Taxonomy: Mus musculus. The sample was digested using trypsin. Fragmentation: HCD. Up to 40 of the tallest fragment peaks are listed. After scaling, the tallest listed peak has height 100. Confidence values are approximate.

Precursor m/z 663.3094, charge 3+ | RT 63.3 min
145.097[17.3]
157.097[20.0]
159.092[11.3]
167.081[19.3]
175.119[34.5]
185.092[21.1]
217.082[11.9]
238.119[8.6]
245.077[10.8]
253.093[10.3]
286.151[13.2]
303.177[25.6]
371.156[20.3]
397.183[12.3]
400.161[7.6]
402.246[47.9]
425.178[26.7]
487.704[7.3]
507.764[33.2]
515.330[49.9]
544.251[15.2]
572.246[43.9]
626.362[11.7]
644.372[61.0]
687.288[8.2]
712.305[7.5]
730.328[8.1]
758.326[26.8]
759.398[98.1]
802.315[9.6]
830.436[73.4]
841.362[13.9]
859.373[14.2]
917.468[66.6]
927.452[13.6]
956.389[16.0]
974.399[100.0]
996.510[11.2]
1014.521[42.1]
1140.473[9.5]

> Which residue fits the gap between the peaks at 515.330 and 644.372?
Observed 129.042, residue mass 129.043, matched to glutamate (E).

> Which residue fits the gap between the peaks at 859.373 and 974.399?
The difference is 115.026, which corresponds to aspartate (D), residue mass 115.027.

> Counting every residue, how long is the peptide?
17 residues in total.

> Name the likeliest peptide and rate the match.
TADHFWTDPSADELVQR (confident, 99%)

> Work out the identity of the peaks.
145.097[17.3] [a_2]
157.097[20.0] [int PS-CO]
159.092[11.3] [imm. W]
167.081[19.3] [int PS-H2O]
175.119[34.5] [y_1]
185.092[21.1] [int PS]
217.082[11.9] [int TD]
238.119[8.6] [n/a]
245.077[10.8] [int DE]
253.093[10.3] [int DH]
286.151[13.2] [y_2-NH3]
303.177[25.6] [y_2]
371.156[20.3] [int DPSA]
397.183[12.3] [a_4]
400.161[7.6] [int DHF]
402.246[47.9] [y_3]
425.178[26.7] [b_4]
487.704[7.3] [b_8^2+]
507.764[33.2] [y_9^2+]
515.330[49.9] [y_4]
544.251[15.2] [a_5]
572.246[43.9] [b_5]
626.362[11.7] [y_5-H2O]
644.372[61.0] [y_5]
687.288[8.2] [n/a]
712.305[7.5] [n/a]
730.328[8.1] [a_6]
758.326[26.8] [b_6]
759.398[98.1] [y_6]
802.315[9.6] [n/a]
830.436[73.4] [y_7]
841.362[13.9] [b_7-H2O]
859.373[14.2] [b_7]
917.468[66.6] [y_8]
927.452[13.6] [n/a]
956.389[16.0] [b_8-H2O]
974.399[100.0] [b_8]
996.510[11.2] [y_9-H2O]
1014.521[42.1] [y_9]
1140.473[9.5] [b_10-H2O]

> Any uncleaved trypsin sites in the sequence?
No missed sites.